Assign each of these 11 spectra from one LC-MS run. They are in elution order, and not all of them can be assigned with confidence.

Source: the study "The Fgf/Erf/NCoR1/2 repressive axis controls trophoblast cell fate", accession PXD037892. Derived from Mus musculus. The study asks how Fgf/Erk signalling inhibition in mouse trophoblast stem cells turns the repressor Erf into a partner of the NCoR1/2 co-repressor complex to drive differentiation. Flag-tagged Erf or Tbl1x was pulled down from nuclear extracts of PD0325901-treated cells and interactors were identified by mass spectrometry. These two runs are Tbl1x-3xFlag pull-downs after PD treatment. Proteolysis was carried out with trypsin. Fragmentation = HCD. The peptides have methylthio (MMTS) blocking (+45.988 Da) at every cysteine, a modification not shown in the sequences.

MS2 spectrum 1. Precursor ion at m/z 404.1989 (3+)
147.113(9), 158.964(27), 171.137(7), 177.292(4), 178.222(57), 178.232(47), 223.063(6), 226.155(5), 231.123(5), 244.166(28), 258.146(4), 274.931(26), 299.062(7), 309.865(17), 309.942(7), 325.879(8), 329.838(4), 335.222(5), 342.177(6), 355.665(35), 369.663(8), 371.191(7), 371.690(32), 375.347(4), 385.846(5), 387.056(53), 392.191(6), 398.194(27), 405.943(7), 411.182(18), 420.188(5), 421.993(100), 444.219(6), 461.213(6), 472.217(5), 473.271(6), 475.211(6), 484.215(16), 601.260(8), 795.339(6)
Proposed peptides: {"ADREEHTQPK": "99%"}
Mods: none; Explained intensity: 24%; Backbone bonds with an ion: 7 of 9; Protein's organism: Mus musculus
Peaks accounted for:
147.113	y1
244.166	y2
473.271	y4
342.177	y8^3
472.217	b4
601.260	b5
369.663	b6^2
420.188	b7^2
484.215	b8^2
226.155	y2-H2O
411.182	b7-H2O^2
475.211	b8-H2O^2
444.219	a4
398.194	prec-H2O^3

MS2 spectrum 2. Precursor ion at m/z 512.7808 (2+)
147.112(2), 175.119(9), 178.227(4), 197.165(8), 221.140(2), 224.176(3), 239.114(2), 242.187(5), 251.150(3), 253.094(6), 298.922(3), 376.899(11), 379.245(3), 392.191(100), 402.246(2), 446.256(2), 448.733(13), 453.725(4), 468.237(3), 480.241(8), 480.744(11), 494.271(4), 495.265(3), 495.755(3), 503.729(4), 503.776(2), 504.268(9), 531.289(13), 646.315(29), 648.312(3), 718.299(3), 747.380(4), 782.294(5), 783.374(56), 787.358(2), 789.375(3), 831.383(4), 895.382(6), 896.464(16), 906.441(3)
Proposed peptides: {"KIHDENLR": "99%"}
Mods: none; Explained intensity: 72%; Backbone bonds with an ion: 6 of 7; Protein's organism: Mus musculus
Peaks accounted for:
175.119	y1
402.246	y3
531.289	y4
646.315	y5
783.374	y6
392.191	y6^2
896.464	y7
448.733	y7^2
242.187	b2
379.245	b3
494.271	b4
224.176	b2-H2O
503.776	prec-H2O^2
504.268	prec-NH3^2
251.150	int IH
253.094	int HD

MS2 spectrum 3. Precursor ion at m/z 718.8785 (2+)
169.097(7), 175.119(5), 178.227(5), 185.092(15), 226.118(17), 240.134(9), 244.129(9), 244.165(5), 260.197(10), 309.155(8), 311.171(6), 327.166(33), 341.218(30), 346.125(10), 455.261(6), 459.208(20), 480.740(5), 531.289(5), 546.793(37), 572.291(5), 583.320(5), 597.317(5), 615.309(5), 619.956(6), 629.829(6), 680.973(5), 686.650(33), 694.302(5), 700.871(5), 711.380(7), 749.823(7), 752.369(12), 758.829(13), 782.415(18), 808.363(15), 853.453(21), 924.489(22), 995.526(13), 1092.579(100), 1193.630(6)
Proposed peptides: {"AATTPAAAAQQNPPK": "99%"}
Mods: none; Explained intensity: 65%; Backbone bonds with an ion: 11 of 14; Protein's organism: Mus musculus
Peaks accounted for:
244.165	y2
341.218	y3
455.261	y4
583.320	y5
711.380	y6
782.415	y7
853.453	y8
924.489	y9
995.526	y10
1092.579	y11
546.793	y11^2
1193.630	y12
597.317	y12^2
244.129	b3
226.118	b3-H2O
327.166	b4-H2O
169.097	int PA
240.134	int PAA
309.155	int NPP
311.171	int PAAA

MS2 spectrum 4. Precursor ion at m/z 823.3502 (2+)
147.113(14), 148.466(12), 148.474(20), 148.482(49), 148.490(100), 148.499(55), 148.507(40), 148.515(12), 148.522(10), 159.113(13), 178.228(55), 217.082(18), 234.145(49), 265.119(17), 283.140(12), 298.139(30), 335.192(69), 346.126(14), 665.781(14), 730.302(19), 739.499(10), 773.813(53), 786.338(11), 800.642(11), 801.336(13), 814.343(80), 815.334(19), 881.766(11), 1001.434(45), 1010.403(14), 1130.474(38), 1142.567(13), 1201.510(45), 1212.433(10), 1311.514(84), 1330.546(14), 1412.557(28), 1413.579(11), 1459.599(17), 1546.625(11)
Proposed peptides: {"VSEEAESQQWDTSK with a sodium ion in place of a proton (+21.982 Da) (unlocalised)": "90%"}
Protein's organism: Mus musculus
Peaks accounted for:
147.113	y1
234.145	y2
335.192	y3
786.338	y6
1001.434	y8
1130.474	y9
1201.510	y10
1330.546	y11
665.781	y11^2
1459.599	y12
730.302	y12^2
1546.625	y13
773.813	y13^2
1311.514	b11
1412.557	b12
298.139	b3-H2O
159.113	a2
814.343	prec-H2O^2
217.082	int SE
346.126	int SEE

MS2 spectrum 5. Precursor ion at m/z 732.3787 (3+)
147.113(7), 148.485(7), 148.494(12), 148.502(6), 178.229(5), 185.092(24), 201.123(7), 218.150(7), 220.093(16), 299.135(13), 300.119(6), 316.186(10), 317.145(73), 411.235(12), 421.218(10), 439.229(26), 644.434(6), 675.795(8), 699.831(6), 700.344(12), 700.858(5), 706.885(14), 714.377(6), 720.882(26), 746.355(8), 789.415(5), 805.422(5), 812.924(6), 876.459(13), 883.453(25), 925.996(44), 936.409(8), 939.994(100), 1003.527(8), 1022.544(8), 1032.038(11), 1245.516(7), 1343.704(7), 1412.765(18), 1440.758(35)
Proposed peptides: {"SLTHPPATAPEAPRPQGGLPSN": "90%"}
Mods: none; Explained intensity: 55%; Backbone bonds with an ion: 9 of 21; Protein's organism: Mus musculus
Peaks accounted for:
220.093	y2
317.145	y3
1022.544	y10
201.123	b2
439.229	b4
805.422	b8
876.459	b9
883.453	b18^2
939.994	b19^2
1032.038	b21^2
299.135	y3-H2O
300.119	y3-NH3
421.218	b4-H2O
411.235	a4
185.092	int PS

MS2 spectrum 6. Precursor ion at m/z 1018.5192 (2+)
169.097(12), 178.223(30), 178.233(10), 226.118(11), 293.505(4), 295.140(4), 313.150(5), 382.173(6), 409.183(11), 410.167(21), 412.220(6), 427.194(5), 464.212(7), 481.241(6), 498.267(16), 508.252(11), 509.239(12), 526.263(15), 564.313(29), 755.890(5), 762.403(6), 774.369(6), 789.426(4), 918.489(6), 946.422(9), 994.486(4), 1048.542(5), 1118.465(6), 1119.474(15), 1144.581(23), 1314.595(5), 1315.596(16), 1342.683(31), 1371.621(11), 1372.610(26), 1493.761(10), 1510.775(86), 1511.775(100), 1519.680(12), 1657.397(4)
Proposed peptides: {"NSGPAVPAPTPEGVQAVN[+0.9840]TTK": "55%", "NSGPAVPAPTPEGVQ[+0.9840]AVNTTK": "35%", "anything else": "10%"}
Protein's organism: Mus musculus
Peaks accounted for for the first candidate:
762.403	y7
918.489	y9
1144.581	y11
1342.683	y13
1510.775	y15
755.890	y15^2
427.194	b5
526.263	b6
1493.761	y15-NH3
409.183	b5-H2O
410.167	b5-NH3
508.252	b6-H2O
509.239	b6-NH3
498.267	a6
169.097	int PA
226.118	int GPA
313.150	int SGPA
1511.775	y15 M+1

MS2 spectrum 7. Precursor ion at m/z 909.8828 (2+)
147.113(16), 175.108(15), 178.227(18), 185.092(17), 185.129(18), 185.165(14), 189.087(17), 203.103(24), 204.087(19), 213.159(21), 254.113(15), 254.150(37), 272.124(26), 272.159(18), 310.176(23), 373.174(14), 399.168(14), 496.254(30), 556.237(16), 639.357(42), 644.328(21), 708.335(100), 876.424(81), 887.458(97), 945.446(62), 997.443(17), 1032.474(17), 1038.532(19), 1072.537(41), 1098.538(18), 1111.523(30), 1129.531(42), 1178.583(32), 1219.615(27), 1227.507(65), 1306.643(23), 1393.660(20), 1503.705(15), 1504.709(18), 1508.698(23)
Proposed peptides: {"TTSTSNPSS[+79.9663]PAPDWYK": "95%"}
Mods: phosphorylation on S9; Explained intensity: 48%; Backbone bonds with an ion: 7 of 15; Protein's organism: Mus musculus
Peaks accounted for:
147.113	y1
310.176	y2
496.254	y3
708.335	y5
876.424	y7
1227.507	y10
203.103	b2
945.446	y8-H3PO4
1032.474	y9-H3PO4
1129.531	y10-H3PO4
185.092	b2-H2O
272.124	b3-H2O
373.174	b4-H2O
175.108	a2
189.087	int TS
399.168	int PDW

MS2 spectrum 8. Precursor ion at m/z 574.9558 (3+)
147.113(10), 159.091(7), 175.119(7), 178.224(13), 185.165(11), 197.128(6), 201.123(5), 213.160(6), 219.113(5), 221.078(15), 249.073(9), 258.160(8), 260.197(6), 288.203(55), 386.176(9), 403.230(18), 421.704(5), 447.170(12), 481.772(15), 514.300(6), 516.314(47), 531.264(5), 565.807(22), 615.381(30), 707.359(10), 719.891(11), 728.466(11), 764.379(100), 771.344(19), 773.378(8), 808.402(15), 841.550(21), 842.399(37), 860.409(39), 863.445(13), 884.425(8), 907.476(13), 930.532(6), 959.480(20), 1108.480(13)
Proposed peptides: {"KVGASASDGSVCVLDLR": "99%"}
Mods: only the fixed ones; Explained intensity: 65%; Backbone bonds with an ion: 9 of 16
Peaks accounted for:
175.119	y1
288.203	y2
403.230	y3
516.314	y4
615.381	y5
764.379	y6
863.445	y7
514.300	b6
773.378	b9
860.409	b10
959.480	b11
1108.480	b12
842.399	b10-H2O
421.704	b10-H2O^2
185.165	int VL-CO
213.160	int VL
221.078	int VC-CO
249.073	int VC

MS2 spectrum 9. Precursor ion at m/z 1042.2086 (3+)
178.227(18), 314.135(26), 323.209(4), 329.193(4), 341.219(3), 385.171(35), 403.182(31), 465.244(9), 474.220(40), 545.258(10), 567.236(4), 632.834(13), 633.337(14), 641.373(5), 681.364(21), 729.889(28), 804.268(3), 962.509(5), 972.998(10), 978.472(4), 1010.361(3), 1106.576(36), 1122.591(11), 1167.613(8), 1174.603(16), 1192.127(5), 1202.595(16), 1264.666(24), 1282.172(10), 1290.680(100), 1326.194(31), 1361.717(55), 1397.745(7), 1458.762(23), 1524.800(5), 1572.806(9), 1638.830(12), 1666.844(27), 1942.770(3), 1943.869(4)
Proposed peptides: no peptide assigned

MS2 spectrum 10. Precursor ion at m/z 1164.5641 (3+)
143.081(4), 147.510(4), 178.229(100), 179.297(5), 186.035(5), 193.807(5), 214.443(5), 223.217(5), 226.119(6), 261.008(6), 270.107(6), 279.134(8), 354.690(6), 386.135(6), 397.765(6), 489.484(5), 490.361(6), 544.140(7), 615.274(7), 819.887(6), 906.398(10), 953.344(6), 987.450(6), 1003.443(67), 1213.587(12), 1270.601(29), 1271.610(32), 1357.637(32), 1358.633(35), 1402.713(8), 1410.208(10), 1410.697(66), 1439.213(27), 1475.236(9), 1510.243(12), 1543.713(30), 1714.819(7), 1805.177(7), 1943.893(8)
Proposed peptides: {"ASEGQAAGPPIAGQEALTQ[+0.9840]GLWSGPLPGLTSHCSR": "45%", "ASEGQAAGPPIAGQ[+0.9840]EALTQGLWSGPLPGLTSHCSR": "30%", "anything else": "25%"}
Peaks accounted for for the first candidate:
906.398	y8
1003.443	y9
1213.587	y11
1270.601	y12
1357.637	y13
1543.713	y14
1943.893	y18
1410.697	y27^2
1439.213	y28^2
1510.243	y30^2
615.274	b7
819.887	y15-H2O^2
270.107	b3-H2O
143.081	int AA
226.119	int AGP
1271.610	y12 M+1
1358.633	y13 M+1

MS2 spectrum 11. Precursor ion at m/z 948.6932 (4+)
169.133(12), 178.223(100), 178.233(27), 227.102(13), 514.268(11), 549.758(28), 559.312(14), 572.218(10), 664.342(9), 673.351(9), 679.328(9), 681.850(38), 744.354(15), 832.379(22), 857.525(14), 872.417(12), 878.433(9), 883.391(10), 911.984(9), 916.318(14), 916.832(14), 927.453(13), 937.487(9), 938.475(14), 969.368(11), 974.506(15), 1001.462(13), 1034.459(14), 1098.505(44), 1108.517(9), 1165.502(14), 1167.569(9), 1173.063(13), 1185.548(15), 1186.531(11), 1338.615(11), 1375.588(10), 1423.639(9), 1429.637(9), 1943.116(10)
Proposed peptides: {"VPLPHSILSESSDVCLFTKDEFDSPEQTEGFYK selected as M+1": "90%"}
Mods: only the fixed ones; Explained intensity: 38%; Backbone bonds with an ion: 10 of 32; Protein's organism: Mus musculus
Peaks accounted for:
514.268	y4
744.354	y6
872.417	y7
1001.462	y8
1098.505	y9
549.758	y9^2
1185.548	y10
1034.459	y17^2
1165.502	y19^2
857.525	b8
681.850	b13^2
1429.637	y12-H2O
1338.615	b24-NH3^2
169.133	a2